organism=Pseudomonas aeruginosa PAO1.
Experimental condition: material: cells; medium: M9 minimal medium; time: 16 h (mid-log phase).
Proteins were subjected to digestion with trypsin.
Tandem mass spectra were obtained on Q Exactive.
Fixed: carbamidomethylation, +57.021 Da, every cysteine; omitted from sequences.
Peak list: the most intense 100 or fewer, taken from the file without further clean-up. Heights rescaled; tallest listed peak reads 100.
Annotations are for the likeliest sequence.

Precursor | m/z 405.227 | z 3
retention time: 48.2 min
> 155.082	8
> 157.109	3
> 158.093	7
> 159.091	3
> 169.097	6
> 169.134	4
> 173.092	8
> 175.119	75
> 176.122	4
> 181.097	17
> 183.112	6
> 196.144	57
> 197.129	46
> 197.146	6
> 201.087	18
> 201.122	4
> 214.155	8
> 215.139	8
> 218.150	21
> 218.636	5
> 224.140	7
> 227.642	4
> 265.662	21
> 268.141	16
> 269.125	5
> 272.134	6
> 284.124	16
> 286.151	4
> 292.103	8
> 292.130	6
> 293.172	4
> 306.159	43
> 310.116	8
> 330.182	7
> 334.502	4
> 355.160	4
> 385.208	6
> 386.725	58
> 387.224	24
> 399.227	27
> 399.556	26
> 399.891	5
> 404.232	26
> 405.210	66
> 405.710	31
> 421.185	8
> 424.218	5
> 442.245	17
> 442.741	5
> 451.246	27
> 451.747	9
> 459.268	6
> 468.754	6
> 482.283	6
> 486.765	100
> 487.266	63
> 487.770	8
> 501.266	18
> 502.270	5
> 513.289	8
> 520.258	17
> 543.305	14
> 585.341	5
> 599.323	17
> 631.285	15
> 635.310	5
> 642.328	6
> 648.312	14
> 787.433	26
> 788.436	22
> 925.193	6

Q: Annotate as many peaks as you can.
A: 175.119 -> y1, 265.662 -> y4 2+, 330.182 -> y5 2+, 386.725 -> y6 2+, 451.246 -> y7 2+, 486.765 -> y8 2+, 543.305 -> y9 2+, 157.109 -> y1-H2O, 158.093 -> y1-NH3, 513.289 -> y4-NH3, 642.328 -> y5-NH3, 224.140 -> b2-H2O, 424.218 -> b4-H2O, 214.155 -> a2, 399.227 -> prec-H2O 3+, 173.092 -> internal AE-CO, 201.087 -> internal AE, 176.122 -> y1 isotope, 387.224 -> y6 2+ isotope, 451.747 -> y7 2+ isotope, 487.266 -> y8 2+ isotope, 487.770 -> y8 2+ 2nd isotope

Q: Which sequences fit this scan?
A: {"QLAELEAQRR": "firm"}